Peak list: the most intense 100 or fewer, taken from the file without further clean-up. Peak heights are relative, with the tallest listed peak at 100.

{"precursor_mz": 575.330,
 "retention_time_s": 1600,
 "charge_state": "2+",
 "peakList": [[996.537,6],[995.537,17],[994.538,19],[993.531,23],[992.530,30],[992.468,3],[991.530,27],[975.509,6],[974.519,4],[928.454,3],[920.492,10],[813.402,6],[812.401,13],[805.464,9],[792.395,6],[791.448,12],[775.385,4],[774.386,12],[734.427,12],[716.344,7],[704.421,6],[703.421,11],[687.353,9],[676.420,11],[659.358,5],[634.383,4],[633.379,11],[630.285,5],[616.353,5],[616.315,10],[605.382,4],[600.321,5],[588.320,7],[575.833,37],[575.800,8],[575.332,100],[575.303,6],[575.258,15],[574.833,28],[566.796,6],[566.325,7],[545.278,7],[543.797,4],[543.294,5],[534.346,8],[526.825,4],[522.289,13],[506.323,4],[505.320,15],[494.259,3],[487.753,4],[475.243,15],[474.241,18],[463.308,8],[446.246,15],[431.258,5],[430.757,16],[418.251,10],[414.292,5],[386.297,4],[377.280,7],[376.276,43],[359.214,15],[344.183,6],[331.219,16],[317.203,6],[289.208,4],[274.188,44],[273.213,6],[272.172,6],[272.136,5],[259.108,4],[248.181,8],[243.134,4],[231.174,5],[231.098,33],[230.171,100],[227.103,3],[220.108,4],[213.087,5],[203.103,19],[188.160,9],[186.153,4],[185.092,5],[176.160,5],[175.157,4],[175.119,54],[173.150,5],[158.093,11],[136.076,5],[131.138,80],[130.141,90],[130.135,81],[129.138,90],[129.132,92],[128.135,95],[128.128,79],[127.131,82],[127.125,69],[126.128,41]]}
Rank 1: [+229.1629]-EDAAASK[+229.1629]
Chance of being right: 99%
Alternatives: -
Formula: C43[13C]8H86N10[15N]2O17
Theoretical neutral mass: 1148.6443 Da
Intensity explained: 65%
Bond coverage: 6 of 6
Protein match: Kinectin (Ktn1, Q61595)
Location: 349-355
Protein's organism: Mus musculus
Observed mass: 1148.645 Da
Order not shown by the fragments: none
Matched peaks:
- y1, 376.28
- y2, 463.31
- y3, 534.35
- y4, 605.38
- y5, 676.42
- y6, 791.45
- b1, 359.21
- b2, 474.24
- b3, 545.28
- b4, 616.32
- b5, 687.35
- b6, 774.39
- a1, 331.22
- a2, 446.25
- a4, 588.32
- a5, 659.36
- prec-18^2, 566.33
- prec^2, 575.33
- whole tag, 230.17
- reporter, 126.13
- reporter, 127.13
- reporter, 127.13
- reporter, 128.13
- reporter, 128.14
- reporter, 129.13
- reporter, 129.14
- reporter, 130.14
- reporter, 130.14
- reporter, 131.14
- whole tag M+1, 231.17
- y1 M+1, 377.28
- prec^2 M+1, 575.83
- b6 M+1, 775.39

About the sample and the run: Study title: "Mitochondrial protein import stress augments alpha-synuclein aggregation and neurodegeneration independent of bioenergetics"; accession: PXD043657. The biological source of the sample is Mus musculus. Conditions of this sample: material: spinal cord, Triton X-100 insoluble fraction; extract: 0.5% Triton X-100 insoluble fraction. The protease here was trypsin. Spectra were acquired on Orbitrap Fusion Lumos.